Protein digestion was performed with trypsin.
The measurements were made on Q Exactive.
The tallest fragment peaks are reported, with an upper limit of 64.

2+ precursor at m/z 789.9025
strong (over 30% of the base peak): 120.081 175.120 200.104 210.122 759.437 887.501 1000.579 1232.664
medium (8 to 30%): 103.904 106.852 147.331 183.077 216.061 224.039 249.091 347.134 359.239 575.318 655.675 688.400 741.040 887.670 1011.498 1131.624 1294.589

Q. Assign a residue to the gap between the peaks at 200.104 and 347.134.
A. The gap is 147.030, which matches methionine (M) with oxidation, residue mass 147.035.

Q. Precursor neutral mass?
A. A neutral mass of 1577.790 Da follows from (m/z − 1.00728) × 2.

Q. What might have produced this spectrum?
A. AQM(ox)TMIQAITDALR [0.99]

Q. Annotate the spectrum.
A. {"y1 +R": 175.120, "y3 +AL": 359.239, "y5 +TD": 575.318, "y6 +I": 688.400, "y7 +A": 759.437, "y8 +Q": 887.501, "y9 +I": 1000.579, "y10 +M": 1131.624, "y11 +T": 1232.664, "b2 +AQ": 200.104, "b3 +M(ox)": 347.134, "b2-17": 183.077, "internal M(ox)T": 249.091}

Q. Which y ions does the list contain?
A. y1, y3, y5, y6, y7, y8, y9, y10 and y11.

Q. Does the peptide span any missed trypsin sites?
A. No missed sites.

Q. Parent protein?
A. Pyruvate dehydrogenase E1 component subunit beta (pdhB, P21882), residues 2 to 15.

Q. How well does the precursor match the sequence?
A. The computed m/z is 789.9026; the error is therefore -0.1 ppm.